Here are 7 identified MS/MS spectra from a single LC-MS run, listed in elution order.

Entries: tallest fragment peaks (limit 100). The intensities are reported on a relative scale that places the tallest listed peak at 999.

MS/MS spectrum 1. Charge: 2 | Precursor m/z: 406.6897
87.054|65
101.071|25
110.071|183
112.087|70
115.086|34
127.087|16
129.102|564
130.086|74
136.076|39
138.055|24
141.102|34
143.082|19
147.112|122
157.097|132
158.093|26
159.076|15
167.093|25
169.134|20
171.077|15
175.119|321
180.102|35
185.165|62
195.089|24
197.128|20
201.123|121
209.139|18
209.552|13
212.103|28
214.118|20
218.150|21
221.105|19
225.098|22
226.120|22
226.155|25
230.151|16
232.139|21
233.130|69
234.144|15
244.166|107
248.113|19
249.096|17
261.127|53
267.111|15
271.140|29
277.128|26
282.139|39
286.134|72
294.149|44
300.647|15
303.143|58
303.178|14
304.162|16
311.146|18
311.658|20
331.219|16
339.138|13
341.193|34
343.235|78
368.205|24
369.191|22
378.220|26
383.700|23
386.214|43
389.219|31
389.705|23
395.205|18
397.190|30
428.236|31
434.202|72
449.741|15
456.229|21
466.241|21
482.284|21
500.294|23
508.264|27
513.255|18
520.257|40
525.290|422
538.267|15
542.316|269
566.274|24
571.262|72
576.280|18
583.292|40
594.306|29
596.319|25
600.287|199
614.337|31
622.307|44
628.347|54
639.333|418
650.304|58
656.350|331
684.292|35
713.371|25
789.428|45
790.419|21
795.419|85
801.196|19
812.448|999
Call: M[Oxidation]AQYAGR [90%]
Molecular formula: C33H53N11O11S | Observed mass: 811.365 Da
Identified fragments: y1 = 175.119; y2 = 232.139; y3 = 303.178; y4 = 466.241; y5 = 594.306; y1-NH3 = 158.093; imm Q = 101.071; imm R-NH3 = 112.087; imm Y = 136.076

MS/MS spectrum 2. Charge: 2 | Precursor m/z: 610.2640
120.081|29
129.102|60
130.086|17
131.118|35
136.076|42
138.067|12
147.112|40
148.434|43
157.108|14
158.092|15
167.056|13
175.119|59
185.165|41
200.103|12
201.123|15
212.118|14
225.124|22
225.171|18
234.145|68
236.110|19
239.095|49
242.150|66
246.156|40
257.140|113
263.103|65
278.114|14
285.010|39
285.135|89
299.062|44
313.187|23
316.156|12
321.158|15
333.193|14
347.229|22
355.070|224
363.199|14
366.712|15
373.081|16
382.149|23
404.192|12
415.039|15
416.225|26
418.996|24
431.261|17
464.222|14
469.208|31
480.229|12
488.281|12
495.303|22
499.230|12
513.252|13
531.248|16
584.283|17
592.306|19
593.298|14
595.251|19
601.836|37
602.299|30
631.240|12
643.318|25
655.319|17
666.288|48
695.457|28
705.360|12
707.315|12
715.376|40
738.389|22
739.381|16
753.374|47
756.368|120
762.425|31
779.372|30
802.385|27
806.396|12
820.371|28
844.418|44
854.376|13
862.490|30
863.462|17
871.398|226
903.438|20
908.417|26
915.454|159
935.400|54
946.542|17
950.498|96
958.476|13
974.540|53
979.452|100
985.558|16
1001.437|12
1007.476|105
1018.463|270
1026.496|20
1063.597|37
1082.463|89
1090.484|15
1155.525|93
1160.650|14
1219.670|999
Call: HFDTAYM[Oxidation]YR [90%]
Molecular formula: C55H74N14O16S | Observed mass: 1218.513 Da
Identified fragments: y1 = 175.119; y6 = 820.371; y7 = 935.400; y8 = 1082.463; b2 = 285.135; y1-H2O = 157.108; y1-NH3 = 158.092; y2-NH3 = 321.158; y4-CH4SO = 584.283; y5-CH4SO = 655.319; y6-CH4SO = 756.368; y7-CH4SO = 871.398; y8-CH4SO = 1018.463; b3-H2O = 382.149; a2 = 257.140; imm F = 120.081; imm Y = 136.076
Probable second peptide in the scan: LQAELADM[Oxidation]TGR (2+), giving b2 = 242.150; b3 = 313.187; y5 = 595.251; y6 = 666.288; y7 = 779.372; y8 = 908.417; y9 = 979.452

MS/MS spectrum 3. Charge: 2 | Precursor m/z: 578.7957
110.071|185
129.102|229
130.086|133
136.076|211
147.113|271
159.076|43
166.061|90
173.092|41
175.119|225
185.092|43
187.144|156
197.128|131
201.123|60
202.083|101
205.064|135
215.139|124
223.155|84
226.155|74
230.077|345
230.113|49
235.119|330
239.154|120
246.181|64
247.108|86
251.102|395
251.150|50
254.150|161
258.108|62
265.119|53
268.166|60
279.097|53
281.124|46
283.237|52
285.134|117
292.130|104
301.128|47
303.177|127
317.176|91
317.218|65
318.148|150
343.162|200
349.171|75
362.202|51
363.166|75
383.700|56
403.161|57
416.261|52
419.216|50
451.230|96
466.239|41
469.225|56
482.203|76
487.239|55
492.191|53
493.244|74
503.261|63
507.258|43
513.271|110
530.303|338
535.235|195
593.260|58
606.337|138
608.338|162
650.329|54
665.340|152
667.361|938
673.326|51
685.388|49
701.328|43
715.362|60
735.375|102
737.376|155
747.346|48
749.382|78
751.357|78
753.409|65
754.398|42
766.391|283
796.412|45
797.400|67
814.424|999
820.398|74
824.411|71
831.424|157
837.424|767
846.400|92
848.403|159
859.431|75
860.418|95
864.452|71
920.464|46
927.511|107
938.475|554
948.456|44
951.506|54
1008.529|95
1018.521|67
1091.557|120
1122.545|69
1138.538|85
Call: NDIFHNIQR [99%]
Molecular formula: C50H77N17O15 | Observed mass: 1155.577 Da
Identified fragments: y1 = 175.119; y2 = 303.177; y3 = 416.261; y4 = 530.303; y5 = 667.361; y6 = 814.424; y7 = 927.511; b2 = 230.077; b3 = 343.162; y4-NH3 = 513.271; y5-NH3 = 650.329; y6-NH3 = 797.400; a2 = 202.083; imm H = 110.071

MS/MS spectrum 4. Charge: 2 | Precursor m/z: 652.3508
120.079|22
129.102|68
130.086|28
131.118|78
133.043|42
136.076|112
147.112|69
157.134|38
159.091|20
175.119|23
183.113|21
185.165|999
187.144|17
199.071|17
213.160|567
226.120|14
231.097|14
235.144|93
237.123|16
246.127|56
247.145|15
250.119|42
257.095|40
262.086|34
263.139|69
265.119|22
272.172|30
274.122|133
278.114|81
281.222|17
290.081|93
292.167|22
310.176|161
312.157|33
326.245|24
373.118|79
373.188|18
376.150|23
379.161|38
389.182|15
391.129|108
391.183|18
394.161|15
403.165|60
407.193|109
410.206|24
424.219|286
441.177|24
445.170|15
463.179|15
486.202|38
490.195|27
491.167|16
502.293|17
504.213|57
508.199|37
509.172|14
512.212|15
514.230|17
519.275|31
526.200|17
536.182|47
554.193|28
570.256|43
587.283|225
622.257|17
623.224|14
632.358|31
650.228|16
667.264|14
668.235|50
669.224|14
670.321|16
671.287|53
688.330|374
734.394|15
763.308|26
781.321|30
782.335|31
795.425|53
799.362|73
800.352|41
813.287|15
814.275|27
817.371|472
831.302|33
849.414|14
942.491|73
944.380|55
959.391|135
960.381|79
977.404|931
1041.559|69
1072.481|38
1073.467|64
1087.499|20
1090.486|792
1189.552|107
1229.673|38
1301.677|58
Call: YVVFYIKDEK [90%]
Molecular formula: C64H94N12O17 | Observed mass: 1302.687 Da
Identified fragments: y1 = 147.112; y3 = 391.183; y4 = 519.275; y5 = 632.358; y6 = 795.425; y7 = 942.491; y8 = 1041.559; b2 = 263.139; y1-H2O = 129.102; y1-NH3 = 130.086; a2 = 235.144; imm F = 120.079; imm Y = 136.076
Probable second peptide in the scan: LVLC[Carbamidomethyl]ETYNYK (2+), giving b2 = 213.160; y2 = 310.176; b3 = 326.245; y3 = 424.219; y4 = 587.283; y5 = 688.330; y6 = 817.371; y7 = 977.404; y8 = 1090.486; y9 = 1189.552

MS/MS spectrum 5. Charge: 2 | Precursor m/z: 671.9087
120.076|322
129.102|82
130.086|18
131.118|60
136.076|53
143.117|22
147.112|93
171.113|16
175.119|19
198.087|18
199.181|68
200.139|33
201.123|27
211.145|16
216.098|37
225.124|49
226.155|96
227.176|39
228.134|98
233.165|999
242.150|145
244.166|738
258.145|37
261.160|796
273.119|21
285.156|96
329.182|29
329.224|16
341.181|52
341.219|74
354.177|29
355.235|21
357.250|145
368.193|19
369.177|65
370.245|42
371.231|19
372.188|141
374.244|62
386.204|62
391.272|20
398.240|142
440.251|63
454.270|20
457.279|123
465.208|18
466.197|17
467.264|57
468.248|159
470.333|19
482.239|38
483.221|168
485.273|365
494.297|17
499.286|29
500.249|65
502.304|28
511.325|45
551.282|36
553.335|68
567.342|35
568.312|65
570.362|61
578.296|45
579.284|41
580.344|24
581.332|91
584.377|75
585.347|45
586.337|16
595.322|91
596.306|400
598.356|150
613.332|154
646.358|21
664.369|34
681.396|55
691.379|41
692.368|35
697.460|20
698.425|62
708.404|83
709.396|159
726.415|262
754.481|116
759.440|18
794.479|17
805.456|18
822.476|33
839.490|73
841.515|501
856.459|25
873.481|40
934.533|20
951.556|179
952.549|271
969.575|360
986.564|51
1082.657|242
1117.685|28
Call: FLIQSGINIIPK [99%]
Molecular formula: C64H107N15O16 | Observed mass: 1341.803 Da
Identified fragments: y1 = 147.112; y2 = 244.166; y3 = 357.250; y4 = 470.333; y5 = 584.377; y6 = 697.460; y7 = 754.481; y8 = 841.515; y9 = 969.575; y10 = 1082.657; b2 = 261.160; b3 = 374.244; b4 = 502.304; b6 = 646.358; b7 = 759.440; b8 = 873.481; b9 = 986.564; y1-H2O = 129.102; y1-NH3 = 130.086; y2-H2O = 226.155; y9-H2O = 951.556; y9-NH3 = 952.549; b4-NH3 = 485.273; b8-NH3 = 856.459; a2 = 233.165; internal-GI-CO = 143.117; internal-GI = 171.113; internal-QS-H2O = 198.087; internal-LI-CO = 199.181; internal-IN-CO = 200.139; internal-IP = 211.145; internal-QS = 216.098; internal-LI = 227.176; internal-IN = 228.134; internal-IQ = 242.150; internal-SGI = 258.145; internal-QSG = 273.119; internal-GIN = 285.156; internal-IQS = 329.182; internal-INI = 341.219; internal-LIQ = 355.235; internal-SGIN = 372.188; internal-IQSG = 386.204; internal-GINI = 398.240

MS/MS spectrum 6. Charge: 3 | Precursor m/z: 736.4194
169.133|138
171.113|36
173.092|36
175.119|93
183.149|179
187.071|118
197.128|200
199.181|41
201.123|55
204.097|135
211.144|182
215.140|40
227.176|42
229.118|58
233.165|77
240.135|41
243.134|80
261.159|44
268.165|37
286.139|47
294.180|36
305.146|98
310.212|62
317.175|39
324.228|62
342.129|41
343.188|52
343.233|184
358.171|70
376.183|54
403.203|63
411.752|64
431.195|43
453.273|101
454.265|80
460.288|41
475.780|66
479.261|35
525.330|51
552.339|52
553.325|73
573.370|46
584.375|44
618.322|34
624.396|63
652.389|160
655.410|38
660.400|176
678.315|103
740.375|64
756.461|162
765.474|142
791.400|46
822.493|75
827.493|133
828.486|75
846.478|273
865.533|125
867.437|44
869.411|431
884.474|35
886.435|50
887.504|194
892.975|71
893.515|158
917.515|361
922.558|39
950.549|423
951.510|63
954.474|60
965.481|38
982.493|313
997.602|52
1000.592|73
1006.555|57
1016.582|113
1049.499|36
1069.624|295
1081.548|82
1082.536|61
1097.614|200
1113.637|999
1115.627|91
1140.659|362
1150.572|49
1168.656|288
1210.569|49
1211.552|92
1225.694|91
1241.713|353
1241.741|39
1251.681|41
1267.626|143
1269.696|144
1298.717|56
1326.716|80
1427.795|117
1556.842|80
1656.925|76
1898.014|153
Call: VPLLEVEGEKPVAWSLAITR [99%]
Molecular formula: C102H167N25O29 | Observed mass: 2206.236 Da
Identified fragments: y1 = 175.119; y4 = 460.288; y5 = 573.370; y6 = 660.400; y7 = 846.478; y8 = 917.515; y9 = 1016.582; y10 = 1113.637; y11 = 1241.741; y13 = 1427.795; y14 = 1556.842; y16++ = 892.975; y17 = 1898.014; b2 = 197.128; b3 = 310.212; b5 = 552.339; y16-NH3++ = 884.474; a2 = 169.133; internal-PVA = 268.165; internal-VEG = 286.139; internal-PLL = 324.228; internal-EKPV = 454.265
Probable second peptide in the scan: VLHENFEIVEGIATAIQPVK (3+), giving y3 = 343.233; b4 = 479.261; y5 = 584.375; y6 = 655.410; b6 = 740.375; y7 = 756.461; y8 = 827.493; b7 = 869.411; b8 = 982.493; y10 = 997.602; b11 = 1267.626

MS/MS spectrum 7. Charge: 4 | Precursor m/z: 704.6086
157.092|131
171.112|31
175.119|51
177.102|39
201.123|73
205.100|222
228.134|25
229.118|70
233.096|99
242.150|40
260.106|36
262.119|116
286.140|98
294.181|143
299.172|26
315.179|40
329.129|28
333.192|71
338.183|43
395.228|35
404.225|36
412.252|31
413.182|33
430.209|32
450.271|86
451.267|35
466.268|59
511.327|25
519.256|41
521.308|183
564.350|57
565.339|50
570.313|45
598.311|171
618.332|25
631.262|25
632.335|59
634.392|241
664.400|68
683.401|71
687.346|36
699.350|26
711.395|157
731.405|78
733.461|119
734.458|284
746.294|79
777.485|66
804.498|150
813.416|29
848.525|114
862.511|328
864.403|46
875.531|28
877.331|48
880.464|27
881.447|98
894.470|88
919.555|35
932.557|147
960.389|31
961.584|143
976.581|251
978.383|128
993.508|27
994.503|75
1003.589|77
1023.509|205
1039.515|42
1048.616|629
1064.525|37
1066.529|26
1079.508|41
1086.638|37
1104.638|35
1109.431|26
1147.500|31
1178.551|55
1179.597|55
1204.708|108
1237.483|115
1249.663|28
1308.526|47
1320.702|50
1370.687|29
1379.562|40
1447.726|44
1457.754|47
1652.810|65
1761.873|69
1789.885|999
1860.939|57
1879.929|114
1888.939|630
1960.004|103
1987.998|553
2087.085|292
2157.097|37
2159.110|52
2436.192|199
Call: RGTPWLPAC[Carbamidomethyl]PPHPQGHVVVAYDFLT [90%]
Molecular formula: C131H191N35O33S | Observed mass: 2814.405 Da
Identified fragments: b3 = 315.179; b5 = 598.311; b6 = 711.395; b9 = 1039.515; b12 = 1370.687; b15 = 1652.810; b16 = 1789.885; b17 = 1888.939; b18 = 1987.998; b18++ = 994.503; b19 = 2087.085; b22 = 2436.192; a5 = 570.313; a6 = 683.401; a16 = 1761.873; a17 = 1860.939; a18 = 1960.004; internal-PAC[Carbamidomethyl] = 329.129; internal-PQGHVV = 618.332
Probable second peptide in the scan: TMMYQHADMAGAAVIAGVFK (3+), giving b2 = 233.096; y2 = 294.181; y4 = 450.271; y5 = 521.308; y6 = 634.392; y7 = 733.461; y8 = 804.498; y9 = 875.531; y10 = 932.557; b8 = 978.383; y11 = 1003.589; b11 = 1237.483; y13 = 1249.663; b12 = 1308.526; y14 = 1320.702; b13 = 1379.562; y15 = 1457.754; y18 = 1879.929

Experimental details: The study traces how sperm conjugation evolved across arthropods and uses comparative proteomics of spermatostyles (sperm conjugate structures) from true bugs to test for molecular convergence with beetles. Spermatostyles pooled from several males were prepared in two replicate samples per species, each split into four gel slices. Protein cleavage by trypsin. For these measurements the instrument was Orbitrap Fusion Lumos.